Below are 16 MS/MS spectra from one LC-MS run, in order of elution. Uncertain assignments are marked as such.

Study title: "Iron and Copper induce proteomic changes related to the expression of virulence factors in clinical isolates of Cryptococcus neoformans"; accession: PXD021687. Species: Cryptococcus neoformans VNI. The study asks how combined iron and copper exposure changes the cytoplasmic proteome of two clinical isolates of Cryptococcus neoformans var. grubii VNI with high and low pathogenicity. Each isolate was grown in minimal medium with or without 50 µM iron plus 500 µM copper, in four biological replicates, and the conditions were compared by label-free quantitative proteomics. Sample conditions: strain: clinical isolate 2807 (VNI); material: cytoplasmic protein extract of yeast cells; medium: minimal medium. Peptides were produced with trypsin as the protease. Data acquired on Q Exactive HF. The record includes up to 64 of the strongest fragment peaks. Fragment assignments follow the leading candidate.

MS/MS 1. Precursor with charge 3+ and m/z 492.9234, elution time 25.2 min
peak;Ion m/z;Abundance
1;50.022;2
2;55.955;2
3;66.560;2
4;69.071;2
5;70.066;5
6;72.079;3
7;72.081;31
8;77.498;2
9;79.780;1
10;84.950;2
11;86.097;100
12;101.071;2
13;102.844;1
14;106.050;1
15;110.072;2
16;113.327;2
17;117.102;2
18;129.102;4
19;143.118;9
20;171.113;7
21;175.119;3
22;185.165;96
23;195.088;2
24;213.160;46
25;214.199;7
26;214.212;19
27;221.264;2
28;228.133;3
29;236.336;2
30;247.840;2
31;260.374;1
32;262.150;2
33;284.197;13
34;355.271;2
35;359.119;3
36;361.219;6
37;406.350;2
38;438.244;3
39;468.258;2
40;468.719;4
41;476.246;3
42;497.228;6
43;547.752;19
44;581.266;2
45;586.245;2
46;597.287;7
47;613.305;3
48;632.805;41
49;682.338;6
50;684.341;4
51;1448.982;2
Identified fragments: 72.081 -> immonium V; 86.097 -> immonium L/I; 110.072 -> immonium H; 143.118 -> internal VA-CO; 171.113 -> internal VA; 175.119 -> y1; 185.165 -> a2; 195.088 -> internal GH; 213.160 -> b2; 262.150 -> y2; 284.197 -> b3; 361.219 -> y3; 468.719 -> y8++; 476.246 -> y4; 497.228 -> y9++; 547.752 -> y10++; 597.287 -> y11++; 613.305 -> y5; 632.805 -> y12++; 682.338 -> y13++; 684.341 -> y6
Proposed sequence: IVAVTGHDAHDVSR
Est. probability: 99%
PTMs: none
Elemental formula: C62H101N21O21
Share of listed intensity explained: 83%
Species: Cryptococcus neoformans
Measured neutral mass: 1475.748 Da

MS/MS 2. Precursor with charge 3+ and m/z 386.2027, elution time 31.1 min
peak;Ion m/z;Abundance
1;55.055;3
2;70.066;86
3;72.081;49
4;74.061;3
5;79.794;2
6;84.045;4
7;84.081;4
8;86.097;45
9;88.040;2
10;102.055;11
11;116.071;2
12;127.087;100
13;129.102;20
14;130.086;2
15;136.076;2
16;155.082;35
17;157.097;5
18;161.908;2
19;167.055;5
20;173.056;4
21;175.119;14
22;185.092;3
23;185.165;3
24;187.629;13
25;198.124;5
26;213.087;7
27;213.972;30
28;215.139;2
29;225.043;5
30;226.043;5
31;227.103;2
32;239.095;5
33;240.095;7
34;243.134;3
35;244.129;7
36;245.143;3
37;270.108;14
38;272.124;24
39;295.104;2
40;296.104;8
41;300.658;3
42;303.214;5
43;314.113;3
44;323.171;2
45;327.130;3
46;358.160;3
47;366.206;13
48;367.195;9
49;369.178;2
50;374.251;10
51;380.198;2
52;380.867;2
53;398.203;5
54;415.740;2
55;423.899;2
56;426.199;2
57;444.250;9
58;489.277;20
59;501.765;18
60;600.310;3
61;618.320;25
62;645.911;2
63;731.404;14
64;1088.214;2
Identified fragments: 70.066 -> immonium P; 72.081 -> immonium V; 84.045 -> immonium E-H2O; 84.081 -> immonium K-NH3; 86.097 -> immonium L/I; 88.040 -> immonium D; 102.055 -> immonium E; 127.087 -> a2; 129.102 -> internal GV-CO; 155.082 -> b2; 157.097 -> internal GV; 173.056 -> internal DG; 175.119 -> y1; 185.092 -> internal PD-CO; 187.629 -> y3++; 213.087 -> internal PD; 215.139 -> internal LE-CO; 243.134 -> internal LE; 245.143 -> y4++; 270.108 -> b3; 272.124 -> internal DGV; 300.658 -> y5-H2O++; 303.214 -> y2; 327.130 -> b4; 358.160 -> internal LED; 366.206 -> y6++; 367.195 -> y10+++; 369.178 -> internal PDGV; 374.251 -> y3; 380.198 -> precursor-H2O+++; 398.203 -> a5; 415.740 -> y7++; 426.199 -> b5; 444.250 -> y8++; 489.277 -> y4; 501.765 -> y9++; 600.310 -> y5-H2O; 618.320 -> y5; 731.404 -> y6
Proposed sequence: GPDGVLEDAKR
Est. probability: 99%
PTMs: none
Elemental formula: C48H81N15O18
Share of listed intensity explained: 84%
Species: Cryptococcus neoformans
Measured neutral mass: 1155.586 Da

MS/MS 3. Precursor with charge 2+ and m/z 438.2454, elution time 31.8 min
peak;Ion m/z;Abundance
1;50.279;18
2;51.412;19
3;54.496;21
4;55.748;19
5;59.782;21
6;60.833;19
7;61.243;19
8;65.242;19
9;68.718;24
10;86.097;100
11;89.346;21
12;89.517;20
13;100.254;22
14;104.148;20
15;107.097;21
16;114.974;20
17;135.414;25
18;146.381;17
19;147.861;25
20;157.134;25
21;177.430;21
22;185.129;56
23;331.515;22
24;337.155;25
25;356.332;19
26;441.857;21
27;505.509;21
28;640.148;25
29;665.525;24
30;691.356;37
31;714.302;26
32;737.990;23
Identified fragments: no assignments
Proposed sequence: unassigned
Measured neutral mass: 874.476 Da

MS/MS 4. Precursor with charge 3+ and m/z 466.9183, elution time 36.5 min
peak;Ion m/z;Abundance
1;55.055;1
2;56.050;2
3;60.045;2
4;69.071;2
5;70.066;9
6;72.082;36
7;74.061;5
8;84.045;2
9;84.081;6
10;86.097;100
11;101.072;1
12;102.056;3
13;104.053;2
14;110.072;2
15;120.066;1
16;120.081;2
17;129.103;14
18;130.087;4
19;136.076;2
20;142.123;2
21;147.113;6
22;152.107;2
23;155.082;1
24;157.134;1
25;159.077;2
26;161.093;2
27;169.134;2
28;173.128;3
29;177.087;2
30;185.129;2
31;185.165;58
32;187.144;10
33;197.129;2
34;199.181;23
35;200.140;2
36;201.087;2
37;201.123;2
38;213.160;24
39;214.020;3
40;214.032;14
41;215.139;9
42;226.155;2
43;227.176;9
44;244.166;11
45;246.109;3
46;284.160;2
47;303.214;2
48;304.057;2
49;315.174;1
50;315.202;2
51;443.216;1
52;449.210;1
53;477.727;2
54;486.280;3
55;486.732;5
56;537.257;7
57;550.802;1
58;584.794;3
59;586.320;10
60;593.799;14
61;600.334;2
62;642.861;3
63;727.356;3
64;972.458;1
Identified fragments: 60.045 -> immonium S; 70.066 -> immonium P; 72.082 -> immonium V; 74.061 -> y1++; 84.081 -> immonium K-NH3; 86.097 -> immonium L/I; 104.053 -> immonium M; 110.072 -> immonium H; 129.103 -> y1-H2O; 130.087 -> y1-NH3; 147.113 -> y1; 159.077 -> internal SA; 185.165 -> a2; 187.144 -> internal LT-CO; 197.129 -> internal LT-H2O; 199.181 -> internal IL-CO; 213.160 -> b2; 215.139 -> internal LT; 226.155 -> y2-H2O; 227.176 -> internal IL; 244.166 -> y2; 246.109 -> internal SSA; 315.202 -> y3; 443.216 -> y9++; 477.727 -> y10-H2O++; 486.732 -> y10++; 537.257 -> y11++; 584.794 -> y12-H2O++; 593.799 -> y12++; 727.356 -> y7; 972.458 -> y10
Proposed sequence: VILTSSAGHSMAPK
Est. probability: 99%
PTMs: none
Elemental formula: C60H103N17O19S
Share of listed intensity explained: 82%
Species: Cryptococcus neoformans
Measured neutral mass: 1397.733 Da

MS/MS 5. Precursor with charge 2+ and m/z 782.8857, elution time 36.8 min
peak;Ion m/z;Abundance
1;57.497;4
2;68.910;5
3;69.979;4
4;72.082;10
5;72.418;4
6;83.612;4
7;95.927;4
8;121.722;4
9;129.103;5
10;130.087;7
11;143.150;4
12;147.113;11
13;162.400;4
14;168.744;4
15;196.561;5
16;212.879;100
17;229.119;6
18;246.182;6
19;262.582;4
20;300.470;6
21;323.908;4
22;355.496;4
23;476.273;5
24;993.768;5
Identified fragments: 72.082 -> immonium V; 129.103 -> y1-H2O; 130.087 -> y1-NH3; 147.113 -> y1; 229.119 -> b2; 246.182 -> y2; 476.273 -> y4
Proposed sequence: EVVFNNDRDETVK
Est. probability: 90%
PTMs: none
Elemental formula: C66H105N19O25
Share of listed intensity explained: 23%
Species: Cryptococcus neoformans
Measured neutral mass: 1563.757 Da

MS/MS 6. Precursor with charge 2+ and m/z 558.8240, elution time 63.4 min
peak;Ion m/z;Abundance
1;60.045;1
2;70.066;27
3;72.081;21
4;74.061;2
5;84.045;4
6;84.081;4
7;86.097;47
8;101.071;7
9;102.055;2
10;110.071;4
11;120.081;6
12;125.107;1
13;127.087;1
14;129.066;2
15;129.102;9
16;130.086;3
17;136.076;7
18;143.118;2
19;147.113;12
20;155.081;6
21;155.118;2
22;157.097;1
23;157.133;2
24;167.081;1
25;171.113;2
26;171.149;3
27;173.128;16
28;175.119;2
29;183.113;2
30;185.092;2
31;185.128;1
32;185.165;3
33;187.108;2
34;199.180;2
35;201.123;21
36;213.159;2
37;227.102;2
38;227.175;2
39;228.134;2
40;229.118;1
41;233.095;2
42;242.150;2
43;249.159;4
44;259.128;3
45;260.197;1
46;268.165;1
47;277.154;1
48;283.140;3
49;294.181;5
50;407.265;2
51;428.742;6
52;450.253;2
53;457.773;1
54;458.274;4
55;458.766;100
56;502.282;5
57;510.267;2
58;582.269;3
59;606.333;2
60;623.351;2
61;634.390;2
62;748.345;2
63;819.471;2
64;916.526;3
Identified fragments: no assignments
Proposed sequence: unknown
Measured neutral mass: 1115.633 Da

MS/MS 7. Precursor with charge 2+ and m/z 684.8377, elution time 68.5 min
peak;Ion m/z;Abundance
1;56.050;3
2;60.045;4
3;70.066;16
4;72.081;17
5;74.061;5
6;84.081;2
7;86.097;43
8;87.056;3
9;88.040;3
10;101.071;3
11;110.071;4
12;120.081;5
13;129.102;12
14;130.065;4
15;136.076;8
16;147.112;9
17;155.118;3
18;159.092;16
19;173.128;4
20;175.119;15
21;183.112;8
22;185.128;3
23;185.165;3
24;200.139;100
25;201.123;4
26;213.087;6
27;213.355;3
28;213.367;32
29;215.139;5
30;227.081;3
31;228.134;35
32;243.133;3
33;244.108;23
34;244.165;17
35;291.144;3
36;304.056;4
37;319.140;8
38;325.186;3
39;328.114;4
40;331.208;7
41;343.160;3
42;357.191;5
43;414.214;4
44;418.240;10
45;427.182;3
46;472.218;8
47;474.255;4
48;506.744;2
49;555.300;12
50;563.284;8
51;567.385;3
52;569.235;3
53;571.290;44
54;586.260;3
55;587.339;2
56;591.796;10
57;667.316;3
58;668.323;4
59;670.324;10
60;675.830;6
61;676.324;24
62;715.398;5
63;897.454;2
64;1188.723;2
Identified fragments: 60.045 -> immonium S; 72.081 -> immonium V; 86.097 -> immonium L/I; 87.056 -> immonium N; 88.040 -> immonium D; 110.071 -> immonium H; 159.092 -> immonium W; 175.119 -> y1; 244.108 -> b2; 331.208 -> y3; 343.160 -> internal LDN; 357.191 -> b3; 418.240 -> y4; 472.218 -> b4; 506.744 -> y9++; 555.300 -> y5; 563.284 -> y10++; 569.235 -> b5-NH3; 586.260 -> b5; 591.796 -> y11++; 670.324 -> y6; 675.830 -> precursor-H2O++; 676.324 -> precursor-NH3++; 897.454 -> y8
Proposed sequence: WGLDNLDHSGVR
Est. probability: 99%
PTMs: none
Elemental formula: C59H89N19O19
Share of listed intensity explained: 38%
Species: Cryptococcus neoformans
Measured neutral mass: 1367.661 Da
Apparently also in the isolation window: NLPDDVQITEPK/2 at m/z 684.85, with 147.112 -> y1; 228.134 -> b2; 244.165 -> y2; 325.186 -> b3; 474.255 -> y4; 587.339 -> y5; 715.398 -> y6

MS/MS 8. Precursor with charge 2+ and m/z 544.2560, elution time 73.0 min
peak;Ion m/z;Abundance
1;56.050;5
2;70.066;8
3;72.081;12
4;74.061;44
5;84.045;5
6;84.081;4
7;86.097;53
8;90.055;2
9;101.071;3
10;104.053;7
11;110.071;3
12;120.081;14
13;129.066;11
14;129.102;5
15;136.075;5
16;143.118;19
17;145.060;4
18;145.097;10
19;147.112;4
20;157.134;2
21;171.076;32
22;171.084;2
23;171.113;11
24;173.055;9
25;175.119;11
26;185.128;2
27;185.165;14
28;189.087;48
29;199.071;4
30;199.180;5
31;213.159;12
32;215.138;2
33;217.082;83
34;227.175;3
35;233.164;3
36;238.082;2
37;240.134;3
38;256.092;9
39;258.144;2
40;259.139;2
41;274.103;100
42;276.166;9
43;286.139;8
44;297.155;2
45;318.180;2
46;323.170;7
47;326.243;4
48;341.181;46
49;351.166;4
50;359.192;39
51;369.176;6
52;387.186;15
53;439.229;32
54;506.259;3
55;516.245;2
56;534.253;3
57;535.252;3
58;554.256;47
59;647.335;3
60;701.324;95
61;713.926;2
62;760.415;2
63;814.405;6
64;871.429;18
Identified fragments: 74.061 -> a1; 86.097 -> immonium L/I; 120.081 -> immonium F; 136.075 -> immonium Y; 143.118 -> internal GL-CO; 145.060 -> internal DG-CO; 171.113 -> internal GL; 173.055 -> internal DG; 175.119 -> y1; 189.087 -> a2; 199.071 -> b2-H2O; 217.082 -> b2; 256.092 -> b3-H2O; 259.139 -> y2-NH3; 274.103 -> b3; 276.166 -> y2; 286.139 -> internal DGL; 318.180 -> internal GLF; 351.166 -> y5++; 359.192 -> a4; 369.176 -> b4-H2O; 387.186 -> b4; 439.229 -> y3; 506.259 -> a5; 516.245 -> b5-H2O; 534.253 -> b5; 535.252 -> precursor-H2O++; 554.256 -> y4; 701.324 -> y5; 814.405 -> y6; 871.429 -> y7
Proposed sequence: TDGLFDYTR
Est. probability: 99%
PTMs: none
Elemental formula: C48H70N12O17
Share of listed intensity explained: 76%
Species: Cryptococcus neoformans
Measured neutral mass: 1086.497 Da

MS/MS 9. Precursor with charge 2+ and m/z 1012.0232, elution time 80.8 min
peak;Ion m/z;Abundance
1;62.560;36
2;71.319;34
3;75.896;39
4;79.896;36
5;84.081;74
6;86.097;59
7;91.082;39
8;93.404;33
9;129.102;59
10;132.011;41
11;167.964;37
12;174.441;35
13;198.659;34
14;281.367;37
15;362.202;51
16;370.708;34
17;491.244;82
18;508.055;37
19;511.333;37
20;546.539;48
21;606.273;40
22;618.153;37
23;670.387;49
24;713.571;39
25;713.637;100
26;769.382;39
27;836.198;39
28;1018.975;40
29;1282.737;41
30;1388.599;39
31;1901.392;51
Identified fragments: 84.081 -> immonium K-NH3; 86.097 -> immonium L/I; 129.102 -> y1-H2O; 362.202 -> y4; 491.244 -> y5; 606.273 -> y6; 670.387 -> b6
Proposed sequence: KTLNNVEIGTSLFDEAGSK
Est. probability: 60%
Alternatives: other [40%]
Measured neutral mass: 2022.032 Da

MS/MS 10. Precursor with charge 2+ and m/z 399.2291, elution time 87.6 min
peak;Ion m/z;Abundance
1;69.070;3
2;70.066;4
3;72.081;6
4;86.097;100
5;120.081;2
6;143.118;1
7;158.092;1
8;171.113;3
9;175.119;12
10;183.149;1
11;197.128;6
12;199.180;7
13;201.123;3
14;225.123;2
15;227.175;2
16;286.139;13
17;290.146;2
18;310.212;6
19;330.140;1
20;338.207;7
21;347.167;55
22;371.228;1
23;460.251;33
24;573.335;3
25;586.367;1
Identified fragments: 70.066 -> immonium P; 86.097 -> immonium L/I; 158.092 -> y1-NH3; 175.119 -> y1; 201.123 -> b2; 290.146 -> y2
Proposed sequence: SIPIPDR
Est. probability: 25%
Alternatives: other [75%]
Measured neutral mass: 796.444 Da

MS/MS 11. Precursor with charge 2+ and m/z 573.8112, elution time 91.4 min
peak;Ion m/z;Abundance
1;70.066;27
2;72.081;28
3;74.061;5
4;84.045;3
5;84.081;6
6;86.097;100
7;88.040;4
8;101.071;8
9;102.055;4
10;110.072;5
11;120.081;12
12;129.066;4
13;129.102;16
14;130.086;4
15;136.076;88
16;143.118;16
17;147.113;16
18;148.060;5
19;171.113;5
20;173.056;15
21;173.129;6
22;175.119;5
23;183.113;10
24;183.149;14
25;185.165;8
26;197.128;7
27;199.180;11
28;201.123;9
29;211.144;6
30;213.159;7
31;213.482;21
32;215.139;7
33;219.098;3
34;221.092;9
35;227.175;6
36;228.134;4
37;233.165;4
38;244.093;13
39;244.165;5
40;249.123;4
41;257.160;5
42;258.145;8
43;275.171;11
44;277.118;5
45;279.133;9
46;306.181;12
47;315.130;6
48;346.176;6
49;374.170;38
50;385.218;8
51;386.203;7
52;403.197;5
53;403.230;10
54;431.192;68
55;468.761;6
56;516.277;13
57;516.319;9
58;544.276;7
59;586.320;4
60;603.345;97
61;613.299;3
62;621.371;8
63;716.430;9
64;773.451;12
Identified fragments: 72.081 -> immonium V; 84.045 -> a1; 84.081 -> immonium K-NH3; 86.097 -> immonium L/I; 101.071 -> immonium Q; 129.102 -> y1-H2O; 130.086 -> y1-NH3; 136.076 -> immonium Y; 143.118 -> internal GI-CO; 147.113 -> y1; 171.113 -> internal GI; 173.129 -> internal IS-CO; 183.113 -> a2; 201.123 -> internal IS; 221.092 -> internal YG; 257.160 -> y2-H2O; 258.145 -> y2-NH3; 275.171 -> y2; 346.176 -> a3; 374.170 -> b3; 385.218 -> y3-H2O; 386.203 -> y3-NH3; 403.197 -> a4; 403.230 -> y3; 431.192 -> b4; 468.761 -> y8++; 544.276 -> b5; 586.320 -> y5-NH3; 603.345 -> y5; 613.299 -> b6-H2O; 716.430 -> y6; 773.451 -> y7
Proposed sequence: [-17.0265]-QVYGISLQQK
Est. probability: 99%
PTMs: cyclisation to pyroglutamate on the N-terminus
Elemental formula: C52H83N13O16
Share of listed intensity explained: 70%
Species: Cryptococcus neoformans
Measured neutral mass: 1145.608 Da

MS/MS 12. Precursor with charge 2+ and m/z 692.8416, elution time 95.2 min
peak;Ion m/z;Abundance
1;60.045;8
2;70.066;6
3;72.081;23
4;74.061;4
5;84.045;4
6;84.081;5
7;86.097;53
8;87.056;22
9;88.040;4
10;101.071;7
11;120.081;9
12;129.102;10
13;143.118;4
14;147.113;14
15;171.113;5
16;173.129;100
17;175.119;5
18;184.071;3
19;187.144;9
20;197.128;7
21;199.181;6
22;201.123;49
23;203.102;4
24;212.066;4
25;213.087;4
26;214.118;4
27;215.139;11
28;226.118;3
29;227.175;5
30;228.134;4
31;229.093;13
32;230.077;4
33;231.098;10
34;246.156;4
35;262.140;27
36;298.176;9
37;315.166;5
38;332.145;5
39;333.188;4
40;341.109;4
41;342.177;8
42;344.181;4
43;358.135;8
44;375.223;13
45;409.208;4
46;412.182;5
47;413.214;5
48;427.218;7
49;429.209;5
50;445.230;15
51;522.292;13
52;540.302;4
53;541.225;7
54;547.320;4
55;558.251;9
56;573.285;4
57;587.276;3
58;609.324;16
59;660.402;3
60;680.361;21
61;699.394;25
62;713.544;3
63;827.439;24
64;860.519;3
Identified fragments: no assignments
Proposed sequence: no reliable match
Measured neutral mass: 1383.669 Da

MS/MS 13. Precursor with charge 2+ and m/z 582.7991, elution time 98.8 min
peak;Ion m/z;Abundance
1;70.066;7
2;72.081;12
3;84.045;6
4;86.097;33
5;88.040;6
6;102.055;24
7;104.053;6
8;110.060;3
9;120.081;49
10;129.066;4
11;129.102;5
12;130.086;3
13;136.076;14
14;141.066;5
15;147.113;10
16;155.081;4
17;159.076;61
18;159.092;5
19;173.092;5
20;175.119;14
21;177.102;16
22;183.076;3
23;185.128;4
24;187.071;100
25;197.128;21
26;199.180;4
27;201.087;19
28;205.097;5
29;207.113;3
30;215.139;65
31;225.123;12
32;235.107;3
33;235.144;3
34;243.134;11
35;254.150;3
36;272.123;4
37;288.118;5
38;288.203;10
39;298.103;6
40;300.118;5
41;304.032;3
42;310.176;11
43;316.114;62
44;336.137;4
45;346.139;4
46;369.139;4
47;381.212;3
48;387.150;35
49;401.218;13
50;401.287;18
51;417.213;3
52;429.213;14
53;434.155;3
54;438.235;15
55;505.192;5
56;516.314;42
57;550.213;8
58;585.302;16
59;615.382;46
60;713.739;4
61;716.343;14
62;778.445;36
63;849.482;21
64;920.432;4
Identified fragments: 72.081 -> immonium V; 84.045 -> immonium E-H2O; 86.097 -> immonium L/I; 88.040 -> a1; 102.055 -> immonium E; 136.076 -> immonium Y; 159.076 -> a2; 173.092 -> internal AE-CO; 175.119 -> y1; 183.076 -> internal AE-H2O; 187.071 -> b2; 201.087 -> internal AE; 207.113 -> internal AY-CO; 235.107 -> internal AY; 272.123 -> internal AEA; 288.118 -> a3; 288.203 -> y2; 298.103 -> b3-H2O; 316.114 -> b3; 369.139 -> b4-H2O; 381.212 -> y6-NH3++; 387.150 -> b4; 401.287 -> y3; 516.314 -> y4; 550.213 -> b5; 615.382 -> y5; 778.445 -> y6; 849.482 -> y7
Proposed sequence: DAEAYVDLLR
Est. probability: 99%
PTMs: none
Elemental formula: C51H81N13O18
Share of listed intensity explained: 63%
Species: Cryptococcus neoformans
Measured neutral mass: 1163.584 Da
Apparently also in the isolation window: EIGFMFGAYK/2 at m/z 581.78, with 147.113 -> y1; 243.134 -> b2; 310.176 -> y2; 438.235 -> y4; 585.302 -> y5; 716.343 -> y6; 920.432 -> y8

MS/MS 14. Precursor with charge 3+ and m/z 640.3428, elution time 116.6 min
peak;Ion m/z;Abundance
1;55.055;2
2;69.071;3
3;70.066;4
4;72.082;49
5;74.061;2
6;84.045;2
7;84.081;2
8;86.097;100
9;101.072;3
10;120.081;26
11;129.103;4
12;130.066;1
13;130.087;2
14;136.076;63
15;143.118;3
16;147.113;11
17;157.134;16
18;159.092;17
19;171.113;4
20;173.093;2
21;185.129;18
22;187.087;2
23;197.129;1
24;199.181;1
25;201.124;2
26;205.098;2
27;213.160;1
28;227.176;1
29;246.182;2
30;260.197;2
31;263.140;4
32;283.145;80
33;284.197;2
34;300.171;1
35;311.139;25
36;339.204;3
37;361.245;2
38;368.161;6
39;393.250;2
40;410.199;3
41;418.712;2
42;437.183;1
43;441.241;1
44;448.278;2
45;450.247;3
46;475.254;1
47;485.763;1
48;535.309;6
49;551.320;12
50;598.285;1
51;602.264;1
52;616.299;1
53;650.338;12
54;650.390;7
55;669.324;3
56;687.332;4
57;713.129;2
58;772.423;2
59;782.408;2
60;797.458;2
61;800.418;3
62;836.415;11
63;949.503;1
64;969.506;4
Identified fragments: 72.082 -> immonium V; 74.061 -> y1++; 84.081 -> immonium K-NH3; 86.097 -> immonium L/I; 129.103 -> y1-H2O; 130.087 -> y1-NH3; 143.118 -> internal GI-CO; 147.113 -> y1; 157.134 -> a2; 159.092 -> immonium W; 171.113 -> internal GI; 173.093 -> internal AT; 185.129 -> b2; 213.160 -> internal IV; 260.197 -> y2; 284.197 -> internal IVA; 300.171 -> internal IW; 339.204 -> b4-H2O; 361.245 -> y3; 410.199 -> y7-NH3++; 418.712 -> y7++; 448.278 -> y4; 475.254 -> y8++; 535.309 -> y5; 650.338 -> y6; 669.324 -> b8-H2O; 687.332 -> b8; 772.423 -> a9; 782.408 -> b9-H2O; 800.418 -> b9; 836.415 -> y7; 949.503 -> y8
Proposed sequence: IATAGTDGIVAIWDSSTLK
Est. probability: 99%
PTMs: none
Elemental formula: C85H139N21O29
Share of listed intensity explained: 52%
Species: Cryptococcus neoformans
Measured neutral mass: 1918.007 Da

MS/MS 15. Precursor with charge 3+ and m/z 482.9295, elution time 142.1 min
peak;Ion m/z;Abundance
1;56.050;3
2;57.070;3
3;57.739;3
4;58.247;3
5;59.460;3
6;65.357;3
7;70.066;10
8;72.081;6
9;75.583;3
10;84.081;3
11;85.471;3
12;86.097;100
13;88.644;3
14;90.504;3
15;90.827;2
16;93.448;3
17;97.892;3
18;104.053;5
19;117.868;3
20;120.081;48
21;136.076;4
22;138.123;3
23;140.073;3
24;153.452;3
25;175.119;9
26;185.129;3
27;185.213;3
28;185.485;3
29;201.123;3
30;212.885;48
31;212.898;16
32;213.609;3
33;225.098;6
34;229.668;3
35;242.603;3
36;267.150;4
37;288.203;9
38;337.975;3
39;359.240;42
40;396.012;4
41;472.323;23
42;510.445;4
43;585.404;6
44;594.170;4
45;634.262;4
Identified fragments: no assignments
Proposed sequence: no confident match
Measured neutral mass: 1445.767 Da

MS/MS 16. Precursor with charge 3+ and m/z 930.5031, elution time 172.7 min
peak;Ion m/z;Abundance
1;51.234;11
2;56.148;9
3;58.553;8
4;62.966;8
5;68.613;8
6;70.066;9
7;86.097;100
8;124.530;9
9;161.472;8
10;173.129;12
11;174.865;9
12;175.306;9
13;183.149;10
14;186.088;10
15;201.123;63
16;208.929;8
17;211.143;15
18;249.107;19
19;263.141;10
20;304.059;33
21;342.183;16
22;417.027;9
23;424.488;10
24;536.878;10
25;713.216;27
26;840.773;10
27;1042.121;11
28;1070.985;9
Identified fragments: no assignments
Proposed sequence: unassigned
Measured neutral mass: 2788.487 Da